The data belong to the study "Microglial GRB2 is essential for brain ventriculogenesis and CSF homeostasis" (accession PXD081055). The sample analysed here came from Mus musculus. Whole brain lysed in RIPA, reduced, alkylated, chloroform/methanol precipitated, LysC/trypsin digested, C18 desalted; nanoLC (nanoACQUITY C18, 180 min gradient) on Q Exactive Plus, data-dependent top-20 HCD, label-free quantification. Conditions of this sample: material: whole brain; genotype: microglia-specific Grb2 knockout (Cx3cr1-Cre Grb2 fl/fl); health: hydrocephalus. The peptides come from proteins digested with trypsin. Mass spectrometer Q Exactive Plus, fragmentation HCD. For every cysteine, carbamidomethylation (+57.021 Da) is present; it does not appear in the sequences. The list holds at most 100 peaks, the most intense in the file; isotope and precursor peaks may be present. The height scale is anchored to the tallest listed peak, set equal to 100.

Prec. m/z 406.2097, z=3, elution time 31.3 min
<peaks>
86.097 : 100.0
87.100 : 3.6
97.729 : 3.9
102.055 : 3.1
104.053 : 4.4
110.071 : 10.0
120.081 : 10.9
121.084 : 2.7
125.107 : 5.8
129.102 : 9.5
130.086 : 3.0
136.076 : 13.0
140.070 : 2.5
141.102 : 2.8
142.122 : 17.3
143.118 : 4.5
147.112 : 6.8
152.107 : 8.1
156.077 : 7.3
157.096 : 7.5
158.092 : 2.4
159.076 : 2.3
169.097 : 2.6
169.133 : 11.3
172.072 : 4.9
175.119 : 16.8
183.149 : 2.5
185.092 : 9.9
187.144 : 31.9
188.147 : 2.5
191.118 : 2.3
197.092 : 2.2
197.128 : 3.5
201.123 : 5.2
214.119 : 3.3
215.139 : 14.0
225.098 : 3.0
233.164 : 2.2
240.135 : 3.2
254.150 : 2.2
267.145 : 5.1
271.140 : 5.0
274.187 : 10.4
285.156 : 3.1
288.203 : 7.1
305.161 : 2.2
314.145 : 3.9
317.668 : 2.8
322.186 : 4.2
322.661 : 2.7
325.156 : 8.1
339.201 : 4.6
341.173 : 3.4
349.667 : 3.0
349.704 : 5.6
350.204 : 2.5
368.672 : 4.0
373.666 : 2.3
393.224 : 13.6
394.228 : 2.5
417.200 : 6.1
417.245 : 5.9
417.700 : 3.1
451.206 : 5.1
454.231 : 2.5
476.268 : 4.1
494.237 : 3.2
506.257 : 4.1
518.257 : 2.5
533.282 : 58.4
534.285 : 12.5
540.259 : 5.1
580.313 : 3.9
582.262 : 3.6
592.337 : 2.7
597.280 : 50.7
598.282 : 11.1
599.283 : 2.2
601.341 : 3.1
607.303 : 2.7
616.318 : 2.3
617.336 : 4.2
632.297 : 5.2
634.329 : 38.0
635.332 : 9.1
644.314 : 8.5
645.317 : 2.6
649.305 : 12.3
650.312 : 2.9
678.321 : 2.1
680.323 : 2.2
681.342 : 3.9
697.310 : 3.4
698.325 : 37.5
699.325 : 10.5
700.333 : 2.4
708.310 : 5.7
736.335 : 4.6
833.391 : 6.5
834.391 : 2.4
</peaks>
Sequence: VNGLPSPTHSAH - 90%
Molecular formula: C52H81N17O17; Monoisotopic mass: 1215.5996 Da; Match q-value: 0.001; From protein: Serine/threonine-protein kinase DCLK1 (Dclk1, Q9JLM8); Position in protein: 27-38; Species: Mus musculus; Neutral mass: 1215.607 Da; Specificity: one end was not made by the enzyme; Order not fixed by the main ion series: V1-N2, P7-T8, S10-A11
Ions assigned: {"86.097": "imm L/I", "87.100": "imm L/I+i", "110.071": "imm H", "156.077": "y1", "197.092": "b2-NH3", "214.119": "b2", "271.140": "b3", "285.156": "int NGL", "314.145": "y3", "325.156": "y6^2", "368.672": "y7^2", "417.200": "y8^2", "417.700": "y8^2+i", "451.206": "y4", "494.237": "int PTHSA", "649.305": "y6", "650.312": "y6+i", "736.335": "y7", "833.391": "y8", "834.391": "y8+i"}